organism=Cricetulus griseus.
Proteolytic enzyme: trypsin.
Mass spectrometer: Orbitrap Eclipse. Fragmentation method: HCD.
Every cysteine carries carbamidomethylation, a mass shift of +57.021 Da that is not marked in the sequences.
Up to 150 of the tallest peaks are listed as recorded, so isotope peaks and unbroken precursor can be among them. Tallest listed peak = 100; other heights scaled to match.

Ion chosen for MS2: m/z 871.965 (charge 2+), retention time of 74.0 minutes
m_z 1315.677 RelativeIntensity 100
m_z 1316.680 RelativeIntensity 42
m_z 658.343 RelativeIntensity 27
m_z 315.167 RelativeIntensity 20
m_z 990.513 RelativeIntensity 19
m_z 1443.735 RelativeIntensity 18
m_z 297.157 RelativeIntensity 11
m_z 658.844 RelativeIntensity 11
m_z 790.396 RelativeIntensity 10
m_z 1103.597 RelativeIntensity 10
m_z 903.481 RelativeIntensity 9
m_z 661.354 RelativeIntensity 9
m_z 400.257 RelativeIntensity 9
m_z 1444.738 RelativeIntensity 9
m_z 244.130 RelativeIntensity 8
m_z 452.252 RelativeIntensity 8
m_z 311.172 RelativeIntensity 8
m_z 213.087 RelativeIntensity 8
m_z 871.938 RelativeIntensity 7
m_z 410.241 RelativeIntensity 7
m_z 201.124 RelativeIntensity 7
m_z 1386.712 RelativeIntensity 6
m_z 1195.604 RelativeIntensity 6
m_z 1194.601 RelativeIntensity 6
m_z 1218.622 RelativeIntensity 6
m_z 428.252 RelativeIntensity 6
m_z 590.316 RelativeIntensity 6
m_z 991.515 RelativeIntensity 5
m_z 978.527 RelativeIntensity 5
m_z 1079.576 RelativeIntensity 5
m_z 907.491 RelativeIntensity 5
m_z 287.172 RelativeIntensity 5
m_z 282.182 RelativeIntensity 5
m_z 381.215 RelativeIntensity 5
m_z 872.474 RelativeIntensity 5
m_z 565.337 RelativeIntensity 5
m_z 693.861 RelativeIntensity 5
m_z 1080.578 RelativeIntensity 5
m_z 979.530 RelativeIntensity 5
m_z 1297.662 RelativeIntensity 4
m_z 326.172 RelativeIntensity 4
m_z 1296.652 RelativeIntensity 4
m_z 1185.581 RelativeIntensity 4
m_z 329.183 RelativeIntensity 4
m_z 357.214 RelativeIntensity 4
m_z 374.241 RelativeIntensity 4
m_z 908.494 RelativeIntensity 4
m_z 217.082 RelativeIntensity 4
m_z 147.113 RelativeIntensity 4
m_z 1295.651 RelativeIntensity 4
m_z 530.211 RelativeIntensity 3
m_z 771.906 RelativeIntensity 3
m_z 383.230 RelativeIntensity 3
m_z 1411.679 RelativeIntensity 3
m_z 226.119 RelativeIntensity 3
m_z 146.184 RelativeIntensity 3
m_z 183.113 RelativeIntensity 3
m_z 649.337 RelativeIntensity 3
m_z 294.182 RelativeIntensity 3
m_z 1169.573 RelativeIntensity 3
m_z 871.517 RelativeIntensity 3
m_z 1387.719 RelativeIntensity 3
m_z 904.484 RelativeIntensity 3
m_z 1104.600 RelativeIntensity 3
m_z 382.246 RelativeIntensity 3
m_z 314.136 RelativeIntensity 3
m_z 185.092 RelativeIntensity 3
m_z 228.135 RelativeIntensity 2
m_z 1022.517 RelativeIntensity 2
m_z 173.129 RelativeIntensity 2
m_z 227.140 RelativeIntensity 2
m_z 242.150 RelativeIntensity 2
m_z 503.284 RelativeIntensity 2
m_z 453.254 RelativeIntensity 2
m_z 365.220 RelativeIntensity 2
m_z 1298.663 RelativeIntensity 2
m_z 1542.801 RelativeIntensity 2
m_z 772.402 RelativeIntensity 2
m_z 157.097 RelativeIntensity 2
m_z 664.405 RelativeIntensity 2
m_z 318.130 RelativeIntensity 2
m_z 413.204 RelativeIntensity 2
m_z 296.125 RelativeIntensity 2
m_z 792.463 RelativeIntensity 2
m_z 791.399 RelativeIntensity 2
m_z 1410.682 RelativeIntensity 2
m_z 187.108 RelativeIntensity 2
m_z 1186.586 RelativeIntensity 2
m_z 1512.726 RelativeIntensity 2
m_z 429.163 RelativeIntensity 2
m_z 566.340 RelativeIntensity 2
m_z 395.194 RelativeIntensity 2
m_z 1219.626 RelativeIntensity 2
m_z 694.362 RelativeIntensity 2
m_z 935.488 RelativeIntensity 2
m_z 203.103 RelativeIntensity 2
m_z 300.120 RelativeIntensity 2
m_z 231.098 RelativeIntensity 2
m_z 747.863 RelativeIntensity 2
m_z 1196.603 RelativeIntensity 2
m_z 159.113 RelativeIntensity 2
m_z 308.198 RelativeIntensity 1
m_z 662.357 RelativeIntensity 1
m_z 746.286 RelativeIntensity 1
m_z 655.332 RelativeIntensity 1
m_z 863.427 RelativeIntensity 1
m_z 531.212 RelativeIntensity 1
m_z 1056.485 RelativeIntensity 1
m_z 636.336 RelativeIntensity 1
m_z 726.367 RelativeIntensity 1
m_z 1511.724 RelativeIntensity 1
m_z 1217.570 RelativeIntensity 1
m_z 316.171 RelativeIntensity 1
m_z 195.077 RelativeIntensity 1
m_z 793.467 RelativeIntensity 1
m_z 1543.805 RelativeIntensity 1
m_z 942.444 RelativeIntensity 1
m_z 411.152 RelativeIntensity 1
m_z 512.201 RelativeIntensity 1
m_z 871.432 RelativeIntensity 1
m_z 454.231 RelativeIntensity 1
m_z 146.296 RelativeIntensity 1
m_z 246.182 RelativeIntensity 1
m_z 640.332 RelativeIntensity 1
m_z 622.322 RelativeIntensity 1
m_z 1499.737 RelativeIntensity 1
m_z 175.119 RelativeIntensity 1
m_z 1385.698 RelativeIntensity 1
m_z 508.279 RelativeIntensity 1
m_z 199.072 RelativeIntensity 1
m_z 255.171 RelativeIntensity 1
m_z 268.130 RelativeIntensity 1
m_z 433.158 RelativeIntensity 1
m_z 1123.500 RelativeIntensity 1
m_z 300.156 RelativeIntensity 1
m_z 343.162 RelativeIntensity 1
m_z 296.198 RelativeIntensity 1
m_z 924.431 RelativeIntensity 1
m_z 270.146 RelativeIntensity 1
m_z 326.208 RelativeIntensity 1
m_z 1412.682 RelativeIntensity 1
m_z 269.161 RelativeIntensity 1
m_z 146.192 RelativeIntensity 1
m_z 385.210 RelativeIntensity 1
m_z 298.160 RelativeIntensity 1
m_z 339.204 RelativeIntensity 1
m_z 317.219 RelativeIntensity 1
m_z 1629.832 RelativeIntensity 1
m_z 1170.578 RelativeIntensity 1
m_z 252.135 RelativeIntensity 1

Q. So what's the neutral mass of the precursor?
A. By the relation M = (m/z − 1.00728) × 2, M is 1741.915 Da.

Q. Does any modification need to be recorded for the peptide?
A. The answer is no.

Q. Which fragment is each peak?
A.
147.113 → y1 +K
317.219 → y3 +GI
374.241 → y4 +G
503.284 → y5 +E
590.316 → y6 +S
661.354 → y7 +A
790.396 → y8 +E
903.481 → y9 +L
990.513 → y10 +S
1103.597 → y11 +L
1218.622 → y12 +D
1315.677 → y13 +P
658.343 → y13^2
1386.712 → y14 +A
693.861 → y14^2
1443.735 → y15 +G
1542.801 → y16 +V
771.906 → y16^2
1629.832 → y17 +S
201.124 → b2 +IS
357.214 → b4 +VG
428.252 → b5 +A
640.332 → b7 +PD
1297.662 → y13-18
649.337 → y13-18^2
183.113 → b2-18
282.182 → b3-18
339.204 → b4-18
410.241 → b5-18
622.322 → b7-18
173.129 → a2
400.257 → a5
157.097 → internal VG
159.113 → internal SV-28
185.092 → internal PD-28
187.108 → internal SV
199.072 → internal SE-18
213.087 → internal PD
217.082 → internal SE
226.119 → internal GAP
228.135 → internal VGA
244.130 → internal SVG
315.167 → internal SVGA
326.172 → internal PDL
413.204 → internal PDLS
655.332 → internal PDLSLE
316.171 → internal SVGA isotope
658.844 → y13^2 isotope
662.357 → y7 isotope
694.362 → y14^2 isotope
772.402 → y16^2 isotope
791.399 → y8 isotope
904.484 → y9 isotope
991.515 → y10 isotope
1104.600 → y11 isotope
1219.626 → y12 isotope
1298.663 → y13-18 isotope
1316.680 → y13 isotope
1387.719 → y14 isotope
1444.738 → y15 isotope
1543.805 → y16 isotope

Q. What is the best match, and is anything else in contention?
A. ISVGAPDLSLEASEGGIK
Posterior probability: 99%
Likely also present: ETTDTDTADQVIASFK (2+), giving b2 231.098, y2 294.182, y3 381.215, y4 452.252, y5 565.337, y6 664.405, y7 792.463, y8 907.491, y9 978.527, y10 1079.576, y11 1194.601, y12 1295.651, y13 1410.682, y14 1511.724